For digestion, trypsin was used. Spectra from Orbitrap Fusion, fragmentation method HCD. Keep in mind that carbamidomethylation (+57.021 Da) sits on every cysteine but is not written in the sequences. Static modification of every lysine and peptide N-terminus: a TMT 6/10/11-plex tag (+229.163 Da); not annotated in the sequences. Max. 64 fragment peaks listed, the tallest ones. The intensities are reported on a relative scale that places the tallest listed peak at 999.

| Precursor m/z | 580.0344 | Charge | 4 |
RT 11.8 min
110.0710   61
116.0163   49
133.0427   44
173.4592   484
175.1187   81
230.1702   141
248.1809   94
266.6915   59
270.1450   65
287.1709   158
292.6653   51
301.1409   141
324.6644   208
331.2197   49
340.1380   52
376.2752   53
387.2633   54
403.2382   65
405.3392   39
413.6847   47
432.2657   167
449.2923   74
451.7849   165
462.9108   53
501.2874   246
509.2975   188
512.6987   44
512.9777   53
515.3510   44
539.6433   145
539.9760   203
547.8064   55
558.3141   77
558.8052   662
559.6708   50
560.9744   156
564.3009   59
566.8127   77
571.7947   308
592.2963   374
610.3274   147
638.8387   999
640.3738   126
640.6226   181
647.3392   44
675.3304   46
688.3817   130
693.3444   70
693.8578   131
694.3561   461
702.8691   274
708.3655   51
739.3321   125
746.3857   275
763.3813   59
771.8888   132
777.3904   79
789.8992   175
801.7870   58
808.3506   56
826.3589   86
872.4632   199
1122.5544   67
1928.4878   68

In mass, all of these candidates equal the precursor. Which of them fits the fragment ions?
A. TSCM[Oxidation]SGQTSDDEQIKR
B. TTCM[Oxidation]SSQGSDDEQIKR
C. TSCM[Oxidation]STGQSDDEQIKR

B, sequence TTCM[Oxidation]SSQGSDDEQIKR.

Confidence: very strong
Identified fragments: 133.04 Imm-C(cam), 175.12 y1, 230.17 whole tag, 266.69 y2++, 331.22 b1, 387.26 y4++, 432.27 b2, 451.78 y5++, 509.30 y6++, 515.35 y2-NH3, 564.30 a3, 566.81 y7++, 592.30 b3, 610.33 y8++, 638.84 y9++, 675.33 b4-CH4SO, 693.86 y10-H2O++, 694.36 y10-NH3++, 702.87 y10++, 739.33 b4, 746.39 y11++, 789.90 y12++, 808.35 b5-H2O, 826.36 b5